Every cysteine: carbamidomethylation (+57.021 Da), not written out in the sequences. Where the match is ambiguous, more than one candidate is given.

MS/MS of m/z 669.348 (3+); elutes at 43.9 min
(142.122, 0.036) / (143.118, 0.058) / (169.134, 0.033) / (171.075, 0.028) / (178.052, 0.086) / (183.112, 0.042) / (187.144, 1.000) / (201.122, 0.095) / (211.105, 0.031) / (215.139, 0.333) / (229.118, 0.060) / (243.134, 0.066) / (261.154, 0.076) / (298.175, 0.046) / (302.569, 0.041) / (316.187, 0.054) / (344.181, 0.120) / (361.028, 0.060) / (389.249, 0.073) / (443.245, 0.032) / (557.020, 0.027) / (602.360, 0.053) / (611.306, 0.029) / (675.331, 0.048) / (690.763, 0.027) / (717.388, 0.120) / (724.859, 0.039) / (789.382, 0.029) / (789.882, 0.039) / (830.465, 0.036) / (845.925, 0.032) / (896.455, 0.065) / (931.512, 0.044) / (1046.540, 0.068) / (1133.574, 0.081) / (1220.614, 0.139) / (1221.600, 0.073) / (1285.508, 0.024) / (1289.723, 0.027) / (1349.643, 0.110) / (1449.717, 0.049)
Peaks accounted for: y2 +NK = 261.154 | y3 +K = 389.249 | y5 +NV = 602.360 | y6 +D = 717.388 | y7 +I = 830.465 | y8 +T = 931.512 | y9 +D = 1046.540 | y10 +S = 1133.574 | y11 +S = 1220.614 | y12 +E = 1349.643 | y12(2+) = 675.331 | y13(2+) +V = 724.859 | y14(2+) +E = 789.382 | y15(2+) +L = 845.925 | y16(2+) +T = 896.455 | b2 +TI = 215.139 | b3 +T = 316.187 | b3-H2O = 298.175 | a2 = 187.144 | internal EV-CO = 201.122 | internal EV-H2O = 211.105 | internal EV = 229.118 | internal LE = 243.134 | internal TLE = 344.181 | internal TLEV = 443.245 | y14(2+) isotope = 789.882
Sequence: TITLEVESSDTIDNVKNK
Match probability: 0.99
Formula: C84H144N22O34
Theoretical neutral mass: 2005.0215 Da
Share of listed intensity explained: 82%
Bonds covered: 14 of 17
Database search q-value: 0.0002
Protein: Ubiquitin-like domain-containing protein (ASPBRDRAFT_196456, A0A1L9UGU9)
Measured neutral mass: 2005.022 Da
Residues the ladder does not order: T1-I2, N14-V15, N17-K18

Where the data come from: The sample material stems from Aspergillus brasiliensis CBS 101740. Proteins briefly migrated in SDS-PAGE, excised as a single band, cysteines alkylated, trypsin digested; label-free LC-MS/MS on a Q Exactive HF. The sample: strain: CBS 101740; material: conidia; treatment: pulsed light; dose: 1.24 J/cm2. Proteolysis: trypsin. Mass spectrometer used: Q Exactive HF.